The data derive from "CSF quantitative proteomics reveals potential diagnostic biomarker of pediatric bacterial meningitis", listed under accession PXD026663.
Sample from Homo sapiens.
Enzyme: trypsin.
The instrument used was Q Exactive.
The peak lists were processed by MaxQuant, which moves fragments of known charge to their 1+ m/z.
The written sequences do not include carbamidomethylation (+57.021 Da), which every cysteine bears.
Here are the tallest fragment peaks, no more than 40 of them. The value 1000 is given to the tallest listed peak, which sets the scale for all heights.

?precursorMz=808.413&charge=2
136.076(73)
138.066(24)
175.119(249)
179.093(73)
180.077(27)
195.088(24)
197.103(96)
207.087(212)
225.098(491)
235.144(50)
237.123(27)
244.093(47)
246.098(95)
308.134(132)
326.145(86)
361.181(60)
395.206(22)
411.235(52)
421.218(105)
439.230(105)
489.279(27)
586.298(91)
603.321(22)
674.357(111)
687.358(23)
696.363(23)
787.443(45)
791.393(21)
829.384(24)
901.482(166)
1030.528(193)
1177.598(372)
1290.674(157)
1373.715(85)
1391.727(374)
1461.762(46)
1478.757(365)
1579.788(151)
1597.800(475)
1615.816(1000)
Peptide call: HSTIFENLANKADR (0.99)
Modified residues: none | Monoisotopic mass: 1614.8114 Da | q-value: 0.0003 | Protein's organism: Homo sapiens | Precursor neutral mass: 1614.811 Da | Order not shown by the fragments: A12-D13
Annotation: 1615.816 [p+]; 225.098 [b2+]; 1391.727 [y12+]; 1177.598 [y10+]; 1478.757 [y13+]; 175.119 [y1+]; 207.087 [b2-H2O+]; 1030.528 [y9+]; 901.482 [y8+]; 1290.674 [y11+]; 308.134 [b3-H2O+]; 674.357 [y6+]; 421.218 [b4-H2O+]; 439.230 [b4+]; 197.103 [a2+]; 586.298 [b5+]; 326.145 [b3+]; 1373.715 [y12-H2O+]; 361.181 [y3+]; 411.235 [a4+]; 244.093 [int(EN)]; 787.443 [y7+]; 489.279 [y4+]; 829.384 [b7+]; 687.358 [y12-H2O++]; 696.363 [y12++]; 603.321 [y5+]